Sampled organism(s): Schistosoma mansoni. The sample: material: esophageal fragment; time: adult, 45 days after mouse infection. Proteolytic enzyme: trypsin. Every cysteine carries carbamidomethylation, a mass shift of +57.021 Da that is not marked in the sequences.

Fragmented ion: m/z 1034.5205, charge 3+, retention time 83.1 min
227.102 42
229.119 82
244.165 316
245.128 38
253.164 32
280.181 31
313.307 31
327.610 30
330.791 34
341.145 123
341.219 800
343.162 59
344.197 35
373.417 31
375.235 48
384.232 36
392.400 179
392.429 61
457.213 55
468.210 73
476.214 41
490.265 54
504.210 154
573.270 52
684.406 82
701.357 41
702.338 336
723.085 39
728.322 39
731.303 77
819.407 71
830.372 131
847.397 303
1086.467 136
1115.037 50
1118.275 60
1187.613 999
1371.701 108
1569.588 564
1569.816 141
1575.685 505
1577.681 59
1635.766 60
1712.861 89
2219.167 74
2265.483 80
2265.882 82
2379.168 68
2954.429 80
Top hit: GPPDTPYTGAEFNLDIIIPENYPFVPPK, probability 90%
Modifications: none
Monoisotopic mass: 3100.5434 Da
Explained intensity: 52%
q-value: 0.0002
Organism: Schistosoma mansoni
Annotated peaks:
244.165,y2 +PK
341.219,y3 +P
684.406,y6 +PFV
1187.613,y10
468.210,b5
728.322,b7 +PY
1086.467,b11
1575.685,b15
227.102,PE internal
229.119,LD internal
245.128,PF internal
341.145,PEN internal
343.162,NLD internal
344.197,PFV internal
504.210,PENY internal